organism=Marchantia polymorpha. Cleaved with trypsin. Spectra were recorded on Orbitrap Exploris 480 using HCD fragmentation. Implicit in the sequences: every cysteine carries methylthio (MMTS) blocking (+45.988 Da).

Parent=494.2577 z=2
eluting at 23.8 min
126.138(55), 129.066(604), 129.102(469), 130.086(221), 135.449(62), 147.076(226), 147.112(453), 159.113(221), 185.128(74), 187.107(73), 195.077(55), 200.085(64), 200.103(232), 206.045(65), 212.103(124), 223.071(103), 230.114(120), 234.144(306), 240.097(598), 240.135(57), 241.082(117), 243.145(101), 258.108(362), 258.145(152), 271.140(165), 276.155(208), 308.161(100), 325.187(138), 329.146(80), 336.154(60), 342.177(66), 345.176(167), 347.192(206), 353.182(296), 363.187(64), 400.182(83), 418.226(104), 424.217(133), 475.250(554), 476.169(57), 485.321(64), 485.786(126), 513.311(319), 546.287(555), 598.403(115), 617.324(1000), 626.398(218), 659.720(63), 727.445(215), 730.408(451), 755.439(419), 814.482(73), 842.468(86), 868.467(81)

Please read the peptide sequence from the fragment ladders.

The precursor's neutral mass is 986.501 Da, given m/z 494.2577 and charge 2+.

The y ions, taken from the C-terminus, build up from water plus a proton (19.018):
y1 147.112: +128.094 = K
y2 276.155: +129.043 = E
y3 347.192: +71.037 = A
y4 418.226: +71.034 = A
y5 475.250: +57.024 = G
y6 546.287: +71.037 = A
y7 617.324: +71.037 = A
y8 730.408: +113.084 = L/I
Difference between MH+ and the last y ion: 257.10 = tentatively A + W, or E + Q, order unknown

What the steps support is {257.10}LAAGAAEK; they leave the rest open. L is written for L/I.

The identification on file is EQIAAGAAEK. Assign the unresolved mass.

257.10 = EQ (calculated 257.101)
Peptide mass: 986.503 Da (calculated).

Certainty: 0.99
Marked peaks:
ion	m/z
int AG	129.07
y1-H2O	129.10
y1-NH3	130.09
y1	147.11
int IA	185.13
int AAG	200.10
a2	230.11
b2-H2O	240.10
b2-NH3	241.08
b2	258.11
y2-H2O	258.15
int AAGA	271.14
y2	276.16
int GAAE	329.15
y3	347.19
b3-H2O	353.18
y4	418.23
b4-H2O	424.22
y5	475.25
y6	546.29
y7	617.32
y8	730.41